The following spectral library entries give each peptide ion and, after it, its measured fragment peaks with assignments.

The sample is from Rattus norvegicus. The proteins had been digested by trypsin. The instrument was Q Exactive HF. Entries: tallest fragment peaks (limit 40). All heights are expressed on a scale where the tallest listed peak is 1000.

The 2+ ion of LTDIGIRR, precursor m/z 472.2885
70.066|56
84.081|78
86.097|1000 <imm L/I>
112.087|65 <imm R-NH3>
129.102|170
142.123|58
147.112|34
175.119|279 <y1>
187.144|152 <a2>
197.128|43 <b2-H2O>
199.180|310
201.123|55 <internal DI-CO>
215.139|97 <b2>
227.175|103
228.170|54
229.118|39 <internal DI>
251.165|44 <y4^2>
262.140|57
307.708|912 <y5^2>
312.153|78 <b3-H2O>
330.166|85 <b3>
365.221|87 <y6^2>
390.234|70
415.746|141 <y7^2>
450.273|41
463.282|97 <precursor-H2O^2>
484.299|100 <y4-NH3>
489.303|64
501.327|65 <y4>
588.368|70
597.380|53 <y5-NH3>
614.409|39 <y5>
699.400|36
712.412|86 <y6-NH3>
717.411|156
729.437|36 <y6>
770.456|35
787.469|40
813.459|46 <y7-NH3>
830.495|79
P(correct): 99%

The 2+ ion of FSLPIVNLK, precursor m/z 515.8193
72.081|96 <imm V>
84.045|61
84.081|66 <imm K-NH3>
86.097|1000 <imm L/I>
101.071|29
102.055|28
110.071|42
120.071|28
120.081|518 <imm F>
129.102|129 <y1-H2O>
130.086|41 <y1-NH3>
136.075|42
147.112|75 <y1>
159.091|28
162.091|31
173.128|28 <internal SL-CO>
175.119|63
183.149|85 <internal LP-CO>
187.144|94
201.123|32 <internal SL>
204.134|27
207.113|158 <a2>
211.144|84 <internal LP>
215.486|27
217.097|140 <b2-H2O>
235.107|160 <b2>
260.196|31 <y2>
310.211|56 <internal PIV>
327.199|29 <internal IVN>
330.179|38 <b3-H2O>
342.225|215 <y6^2>
374.239|81 <y3>
424.255|90 <internal PIVN>
473.308|96 <y4>
509.348|31
537.338|72 <internal PIVNL>
586.386|47 <y5>
683.443|324 <y6>
796.520|43 <y7>
883.563|25 <y8>
P(correct): 99%

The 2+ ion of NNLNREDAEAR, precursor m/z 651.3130
112.087|81 <imm R-NH3>
129.102|381
158.091|84 <y1-NH3>
175.119|589 <y1>
215.058|139
225.042|85
229.091|202 <b2>
229.129|113 <y2-NH3>
240.133|216
246.156|1000 <y2>
355.068|137
359.027|403
360.026|93
374.236|104
429.087|143
446.235|466 <y4>
504.882|83
551.295|76
563.540|139
573.038|167
575.277|133
585.864|94
586.350|191
587.336|74
608.562|127
630.298|89
641.367|133
642.800|381 <precursor-NH3^2>
643.411|80
690.297|86 <y6>
714.459|72
715.468|94
829.361|72 <y7-NH3>
843.523|128
856.385|366 <b7>
943.414|164 <y8-NH3>
1028.461|161
1042.608|205
1056.465|473 <b9>
1057.490|227
P(correct): 99%